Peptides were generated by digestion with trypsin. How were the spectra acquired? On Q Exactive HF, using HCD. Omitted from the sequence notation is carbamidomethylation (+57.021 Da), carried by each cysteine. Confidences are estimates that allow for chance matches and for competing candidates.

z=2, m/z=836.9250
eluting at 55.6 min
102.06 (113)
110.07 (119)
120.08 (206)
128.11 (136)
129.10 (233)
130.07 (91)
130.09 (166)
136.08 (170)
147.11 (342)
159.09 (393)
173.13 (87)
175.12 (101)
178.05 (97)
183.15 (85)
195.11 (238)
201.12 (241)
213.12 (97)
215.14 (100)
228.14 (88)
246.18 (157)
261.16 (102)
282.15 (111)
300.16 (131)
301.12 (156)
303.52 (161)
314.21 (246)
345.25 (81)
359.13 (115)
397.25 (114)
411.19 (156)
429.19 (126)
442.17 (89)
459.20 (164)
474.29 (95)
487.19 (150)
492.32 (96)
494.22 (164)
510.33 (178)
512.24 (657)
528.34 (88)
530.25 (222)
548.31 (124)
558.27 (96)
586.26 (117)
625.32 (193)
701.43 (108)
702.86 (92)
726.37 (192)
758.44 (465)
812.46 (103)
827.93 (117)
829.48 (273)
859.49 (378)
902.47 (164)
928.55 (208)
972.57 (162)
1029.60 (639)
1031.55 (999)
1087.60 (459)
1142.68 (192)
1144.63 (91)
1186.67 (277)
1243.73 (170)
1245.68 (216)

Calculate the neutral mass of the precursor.
1671.835 Da. Working: subtract the proton mass 1.00728 from the m/z, then multiply by 2.

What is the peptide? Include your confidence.
WGDGAVDITPLSSLNK, 0.90

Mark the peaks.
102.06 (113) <unassigned>
110.07 (119) <unassigned>
120.08 (206) <unassigned>
128.11 (136) <unassigned>
129.10 (233) <y1-H2O>
130.07 (91) <unassigned>
130.09 (166) <y1-NH3>
136.08 (170) <unassigned>
147.11 (342) <y1>
159.09 (393) <W immonium>
173.13 (87) <unassigned>
175.12 (101) <unassigned>
178.05 (97) <unassigned>
183.15 (85) <unassigned>
195.11 (238) <unassigned>
201.12 (241) <unassigned>
213.12 (97) <unassigned>
215.14 (100) <unassigned>
228.14 (88) <int GAV>
246.18 (157) <unassigned>
261.16 (102) <y2>
282.15 (111) <unassigned>
300.16 (131) <unassigned>
301.12 (156) <int GDGA>
303.52 (161) <unassigned>
314.21 (246) <unassigned>
345.25 (81) <unassigned>
359.13 (115) <b3>
397.25 (114) <unassigned>
411.19 (156) <unassigned>
429.19 (126) <unassigned>
442.17 (89) <unassigned>
459.20 (164) <a5>
474.29 (95) <unassigned>
487.19 (150) <b5>
492.32 (96) <unassigned>
494.22 (164) <unassigned>
510.33 (178) <unassigned>
512.24 (657) <unassigned>
528.34 (88) <unassigned>
530.25 (222) <unassigned>
548.31 (124) <y5>
558.27 (96) <a6>
586.26 (117) <b6>
625.32 (193) <unassigned>
701.43 (108) <unassigned>
702.86 (92) <unassigned>
726.37 (192) <unassigned>
758.44 (465) <y7>
812.46 (103) <unassigned>
827.93 (117) <precursor-H2O²⁺>
829.48 (273) <unassigned>
859.49 (378) <y8>
902.47 (164) <unassigned>
928.55 (208) <unassigned>
972.57 (162) <y9>
1029.60 (639) <unassigned>
1031.55 (999) <unassigned>
1087.60 (459) <y10>
1142.68 (192) <unassigned>
1144.63 (91) <unassigned>
1186.67 (277) <y11>
1243.73 (170) <unassigned>
1245.68 (216) <unassigned>

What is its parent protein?
NH(3)-dependent NAD(+) synthetase (nadE, A0ABT6TN84, Cohnella hashimotonis), residues 178 to 193.